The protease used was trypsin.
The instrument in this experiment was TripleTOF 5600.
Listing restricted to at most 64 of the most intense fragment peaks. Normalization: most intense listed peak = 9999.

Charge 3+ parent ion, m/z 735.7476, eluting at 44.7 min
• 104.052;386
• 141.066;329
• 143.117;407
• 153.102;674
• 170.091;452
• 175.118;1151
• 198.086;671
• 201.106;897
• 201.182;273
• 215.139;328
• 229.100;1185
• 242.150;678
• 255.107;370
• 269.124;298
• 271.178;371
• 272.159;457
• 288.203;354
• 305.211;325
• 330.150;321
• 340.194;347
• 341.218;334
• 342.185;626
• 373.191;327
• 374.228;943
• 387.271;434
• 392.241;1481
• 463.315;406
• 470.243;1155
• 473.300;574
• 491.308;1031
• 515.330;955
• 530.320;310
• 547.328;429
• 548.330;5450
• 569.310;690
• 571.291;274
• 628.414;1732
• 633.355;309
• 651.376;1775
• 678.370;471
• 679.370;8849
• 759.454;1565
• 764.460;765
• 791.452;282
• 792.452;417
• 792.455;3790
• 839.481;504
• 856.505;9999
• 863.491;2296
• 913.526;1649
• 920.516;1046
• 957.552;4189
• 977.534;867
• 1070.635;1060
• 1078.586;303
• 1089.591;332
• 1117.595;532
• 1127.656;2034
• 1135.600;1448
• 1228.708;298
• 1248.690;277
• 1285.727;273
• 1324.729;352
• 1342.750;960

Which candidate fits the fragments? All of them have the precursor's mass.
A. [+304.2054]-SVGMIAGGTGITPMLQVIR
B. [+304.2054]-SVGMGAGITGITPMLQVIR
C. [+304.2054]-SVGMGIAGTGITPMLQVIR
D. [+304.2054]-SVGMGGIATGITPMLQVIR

Candidate A, [+304.2054]-SVGMIAGGTGITPMLQVIR. Matched b and y ions stand at 24 for A, 19 for B, 21 for C and 19 for D.

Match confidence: near certain
Fragment assignments:
856.505,y7
679.370,b4
548.330,b3
957.552,y8
792.455,b5
863.491,b6
1127.656,y10
651.376,a4
628.414,y5
759.454,y6
392.241,b1
1135.600,b10
229.100,int. PM
470.243,int. PMLQ
175.118,y1
1070.635,y9
920.516,b7
491.308,b2
1342.750,y13
515.330,y4
201.106,int. PM-CO
977.534,b8
764.460,a5
569.310,int. PMLQV
242.150,int. LQ
342.185,int. PML
473.300,b2-H2O
1117.595,b10-H2O
839.481,y7-NH3
272.159,int. TGI
387.271,y3
463.315,a2
104.052,Imm-M
271.178,y2-NH3
288.203,y2
1324.729,y13-H2O
341.218,int. LQV
215.139,int. IT
373.191,int. MLQ
305.211,intact tag
330.150,int. TPM
530.320,b3-H2O
1078.586,b9
1228.708,y11
1248.690,b11
1285.727,y12